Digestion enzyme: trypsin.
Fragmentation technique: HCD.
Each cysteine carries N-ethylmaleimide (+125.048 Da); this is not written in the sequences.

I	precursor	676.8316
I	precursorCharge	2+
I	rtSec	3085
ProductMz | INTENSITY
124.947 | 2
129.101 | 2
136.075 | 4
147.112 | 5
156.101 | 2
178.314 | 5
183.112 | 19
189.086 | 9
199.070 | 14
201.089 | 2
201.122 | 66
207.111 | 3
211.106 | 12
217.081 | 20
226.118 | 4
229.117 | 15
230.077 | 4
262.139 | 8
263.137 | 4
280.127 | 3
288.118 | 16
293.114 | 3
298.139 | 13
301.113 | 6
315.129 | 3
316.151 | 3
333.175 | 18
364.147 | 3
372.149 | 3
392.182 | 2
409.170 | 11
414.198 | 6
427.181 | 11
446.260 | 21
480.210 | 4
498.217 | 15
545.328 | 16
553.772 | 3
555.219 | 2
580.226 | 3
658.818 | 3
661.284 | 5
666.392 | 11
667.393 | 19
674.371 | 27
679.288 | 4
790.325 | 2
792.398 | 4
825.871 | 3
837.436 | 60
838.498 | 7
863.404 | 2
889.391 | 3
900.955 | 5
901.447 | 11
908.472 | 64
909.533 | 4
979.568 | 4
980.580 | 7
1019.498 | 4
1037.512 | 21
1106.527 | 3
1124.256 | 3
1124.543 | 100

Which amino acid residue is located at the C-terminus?
Residue: lysine (K).

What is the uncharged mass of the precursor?
Multiplying (m/z − 1.00728) by 2 gives a neutral mass of 1351.649 Da.

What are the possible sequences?
- EVSEAYEVLADK [confident]

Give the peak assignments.
y10 1124.54; a2 201.12; y8 908.47; y7 837.44; y6 674.37; y9 1037.51; y4 446.26; internal SE 217.08; y3 333.18; internal SEA 288.12; y5 545.33; b2 229.12; b5-H2O 498.22; internal SE-H2O 199.07; b3-H2O 298.14; b2-H2O 211.11; b4-H2O 427.18; internal SE-CO 189.09; y2 262.14; y1 147.11; b6-H2O 661.28; y9-H2O 1019.50; Imm-Y 136.08; b6 679.29; b3 316.15; y10-H2O 1106.53; internal EAY 364.15; b8-H2O 889.39; internal YE 293.11; y10-H2O++ 553.77; internal YEV 392.18; b7-H2O 790.33; y1-H2O 129.10; internal EA 201.09

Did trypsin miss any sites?
Missed sites: 0.